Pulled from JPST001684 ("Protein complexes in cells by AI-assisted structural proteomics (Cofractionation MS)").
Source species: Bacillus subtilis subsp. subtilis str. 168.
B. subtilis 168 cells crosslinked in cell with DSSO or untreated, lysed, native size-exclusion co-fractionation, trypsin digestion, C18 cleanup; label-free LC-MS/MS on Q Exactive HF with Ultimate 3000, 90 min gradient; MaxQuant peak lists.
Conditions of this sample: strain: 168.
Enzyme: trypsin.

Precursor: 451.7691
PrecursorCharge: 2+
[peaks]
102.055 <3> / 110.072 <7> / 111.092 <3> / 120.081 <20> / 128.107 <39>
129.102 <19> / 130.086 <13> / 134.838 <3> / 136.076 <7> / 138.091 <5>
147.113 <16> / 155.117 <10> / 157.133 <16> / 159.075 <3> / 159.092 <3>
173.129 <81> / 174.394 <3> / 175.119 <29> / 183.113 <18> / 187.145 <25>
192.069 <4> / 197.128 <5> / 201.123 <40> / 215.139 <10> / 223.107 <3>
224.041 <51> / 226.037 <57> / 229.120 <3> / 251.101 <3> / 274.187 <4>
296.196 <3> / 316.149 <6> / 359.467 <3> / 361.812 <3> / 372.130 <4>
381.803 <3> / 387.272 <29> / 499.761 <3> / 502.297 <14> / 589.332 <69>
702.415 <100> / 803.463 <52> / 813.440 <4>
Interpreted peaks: y_6 702.415, a_2 173.129, y_5 589.332, y_7 803.463, b_2 201.123, y_3 387.272, y_1 175.119, internal TL-CO 187.145, b_2-H2O 183.113, y_4 502.297, internal TL 215.139, internal LSD 316.149, internal TL-H2O 197.128, y_2 274.187, b_3-H2O 296.196, internal DL 229.120
Suggested sequence: VTLSDLVR (0.99)
PTMs: none
Chemical formula: C39H71N11O13
Monoisotopic mass: 901.5233 Da
Error: +0.4 ppm
Bond coverage: 7 of 7
Protein match: SPbeta prophage-derived uncharacterized protein YonI (yonI, O31949)
Taxon: Bacillus subtilis